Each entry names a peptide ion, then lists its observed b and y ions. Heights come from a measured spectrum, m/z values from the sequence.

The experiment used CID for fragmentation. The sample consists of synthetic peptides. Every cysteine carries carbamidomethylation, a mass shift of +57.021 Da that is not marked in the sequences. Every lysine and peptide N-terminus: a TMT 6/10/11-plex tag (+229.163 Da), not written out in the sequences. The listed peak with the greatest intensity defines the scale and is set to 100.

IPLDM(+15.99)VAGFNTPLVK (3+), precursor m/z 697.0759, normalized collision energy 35
[294.718, 1] (y(3)++)
[343.254, 29] (b(1))
[376.276, 39] (y(1))
[393.768, 3] (y(5)++)
[440.307, 1] (b(2))
[450.789, 1] (y(6)++)
[475.344, 14] (y(2))
[524.324, 2] (y(7)++)
[552.834, 3] (y(8)++)
[553.391, 7] (b(3))
[588.428, 11] (y(3))
[637.887, 2] (y(10)++)
[668.418, 10] (b(4))
[685.481, 100] (y(4))
[768.918, 2] (y(12)++)
[786.529, 7] (y(5))
[815.453, 6] (b(5))
[873.987, 1] (y(14)++)
[900.572, 7] (y(6))
[914.522, 8] (b(6))
[985.559, 15] (b(7))
[1042.580, 13] (b(8))
[1047.640, 1] (y(7))
[1104.661, 2] (y(8))
[1189.649, 11] (b(9))
[1303.692, 7] (b(10))
[1404.740, 6] (b(11))

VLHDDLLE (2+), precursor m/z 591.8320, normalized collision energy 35
[261.145, 3] (y(2))
[347.708, 3] (b(4)++)
[405.221, 61] (b(5)++)
[442.323, 2] (b(2))
[461.763, 100] (b(6)++)
[518.305, 63] (b(7)++)
[579.382, 3] (b(3))
[694.409, 2] (b(4))
[809.435, 5] (b(5))
[922.520, 9] (b(6))

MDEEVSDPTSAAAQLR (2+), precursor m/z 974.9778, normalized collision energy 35
[361.211, 2] (b(1))
[476.238, 12] (b(2))
[558.336, 1] (y(5))
[605.280, 5] (b(3))
[629.373, 1] (y(6))
[734.323, 12] (b(4))
[833.391, 9] (b(5))
[914.505, 100] (y(9))
[920.423, 4] (b(6))
[1029.532, 3] (y(10))
[1035.450, 74] (b(7))
[1116.564, 8] (y(11))
[1215.633, 6] (y(12))
[1344.675, 4] (y(13))
[1391.620, 1] (b(11))
[1462.657, 2] (b(12))
[1473.718, 8] (y(14))
[1533.694, 2] (b(13))
[1588.745, 3] (y(15))
[1661.753, 1] (b(14))
[1774.837, 2] (b(15))

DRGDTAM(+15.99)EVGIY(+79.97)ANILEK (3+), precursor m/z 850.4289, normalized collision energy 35
[279.664, 1] (b(3)++)
[337.177, 16] (b(4)++)
[345.197, 14] (b(1))
[366.247, 2] (y(4)++)
[376.276, 70] (y(1))
[387.701, 3] (b(5)++)
[423.219, 8] (b(6)++)
[496.737, 12] (b(7)++)
[501.298, 9] (b(2))
[505.318, 43] (y(2))
[558.320, 4] (b(3))
[561.258, 35] (b(8)++)
[580.302, 4] (y(7)++)
[610.793, 87] (b(9)++)
[618.402, 100] (y(3))
[636.844, 11] (y(8)++)
[639.303, 42] (b(10)++)
[665.354, 10] (y(9)++)
[673.347, 25] (b(4))
[695.845, 44] (b(11)++)
[714.889, 19] (y(10)++)
[731.486, 35] (y(4))
[774.394, 4] (b(5))
[779.410, 16] (y(11)++)
[817.360, 98] (b(12)++)
[845.529, 3] (y(5))
[852.928, 2] (y(12)++)
[888.446, 8] (y(13)++)
[909.900, 57] (b(14)++)
[916.567, 30] (y(6))
[938.970, 9] (y(14)++)
[966.442, 61] (b(15)++)
[992.467, 10] (b(7))
[996.484, 7] (y(15)++)
[1022.984, 34] (b(16)++)
[1024.994, 6] (y(16)++)
[1087.505, 29] (b(17)++)
[1103.045, 12] (y(17)++)
[1121.509, 13] (b(8))
[1159.596, 43] (y(7))
[1220.578, 20] (b(9))
[1272.680, 10] (y(8))
[1277.599, 9] (b(10))
[1329.702, 39] (y(9))
[1390.683, 4] (b(11))
[1428.770, 6] (y(10))
[1633.713, 2] (b(12))
[1704.848, 2] (y(12))
[1876.933, 4] (y(14))